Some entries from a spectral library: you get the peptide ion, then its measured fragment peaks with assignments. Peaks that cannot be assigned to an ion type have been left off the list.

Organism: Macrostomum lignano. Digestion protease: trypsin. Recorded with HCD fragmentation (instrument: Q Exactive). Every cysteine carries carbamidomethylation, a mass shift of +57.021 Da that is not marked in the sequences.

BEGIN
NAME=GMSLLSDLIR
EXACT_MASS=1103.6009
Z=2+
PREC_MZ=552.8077
104.054 : 6 (imm. M),
161.075 : 51 (a_2),
173.129 : 40 (int SL-CO),
175.119 : 34 (y_1),
189.069 : 33 (b_2),
201.123 : 9 (int SL),
258.091 : 45 (b_3-H2O),
276.101 : 27 (b_3),
371.175 : 9 (b_4-H2O),
401.287 : 45 (y_3),
603.347 : 74 (y_5),
716.432 : 100 (y_6),
829.517 : 24 (y_7),
916.549 : 44 (y_8)
END
Chance of being right: 0.99